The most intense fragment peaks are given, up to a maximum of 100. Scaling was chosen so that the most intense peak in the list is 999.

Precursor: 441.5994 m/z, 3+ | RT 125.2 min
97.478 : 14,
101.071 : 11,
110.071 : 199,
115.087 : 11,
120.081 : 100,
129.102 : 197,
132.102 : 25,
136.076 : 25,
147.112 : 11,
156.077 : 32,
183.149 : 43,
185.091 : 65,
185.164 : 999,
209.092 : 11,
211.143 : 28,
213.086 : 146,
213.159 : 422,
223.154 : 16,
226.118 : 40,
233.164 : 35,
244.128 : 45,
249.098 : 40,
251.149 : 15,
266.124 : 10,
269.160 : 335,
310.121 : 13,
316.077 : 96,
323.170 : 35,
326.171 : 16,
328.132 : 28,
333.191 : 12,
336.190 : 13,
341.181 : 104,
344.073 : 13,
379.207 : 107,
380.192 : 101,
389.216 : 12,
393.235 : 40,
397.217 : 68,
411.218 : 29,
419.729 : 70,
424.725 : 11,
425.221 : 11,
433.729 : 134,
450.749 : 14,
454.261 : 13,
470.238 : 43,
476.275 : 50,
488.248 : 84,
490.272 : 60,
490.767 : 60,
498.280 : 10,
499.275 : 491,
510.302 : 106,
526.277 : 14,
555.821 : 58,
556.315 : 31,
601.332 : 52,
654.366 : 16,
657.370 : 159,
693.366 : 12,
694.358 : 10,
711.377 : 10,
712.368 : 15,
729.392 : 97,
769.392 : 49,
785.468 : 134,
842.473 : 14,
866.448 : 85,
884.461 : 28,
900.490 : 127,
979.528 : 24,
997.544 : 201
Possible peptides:
1. IVIPDKFIQHI: 0.99
Modifications: none
Elemental formula: C64H103N15O15
Calculated mass: 1321.7758 Da
Explained intensity: 78%
Cleavages seen: 9 of 10
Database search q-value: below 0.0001
Protein's organism: Saccharomyces cerevisiae
Measured neutral mass: 1321.776 Da
Stretches of unproven order: I1-V2
Peaks accounted for:
mz,ion
132.10,y1
269.16,y2
397.22,y3
510.30,y4
657.37,y5
785.47,y6
393.24,y6(2+)
900.49,y7
450.75,y7(2+)
997.54,y8
499.28,y8(2+)
555.82,y9(2+)
213.16,b2
251.15,y2-18
379.21,y3-18
380.19,y3-17
979.53,y8-18
490.27,y8-18(2+)
490.77,y8-17(2+)
185.16,a2
183.15,internal-IP-28
185.09,internal-PD-28
211.14,internal-IP
213.09,internal-PD
244.13,internal-DK
266.12,internal-QH
326.17,internal-IPD
341.18,internal-PDK
389.22,internal-FIQ
488.25,internal-PDKF
526.28,internal-FIQH
601.33,internal-PDKFI
729.39,internal-PDKFIQ
101.07,imm(Q)
110.07,imm(H)
120.08,imm(F)

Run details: The sample comes from Saccharomyces cerevisiae. Experimental condition: material: whole cell lysate, affinity pulldown eluate; medium: YPD; time: mid-exponential phase. Proteolytic enzyme: trypsin. The spectra were recorded on Q Exactive.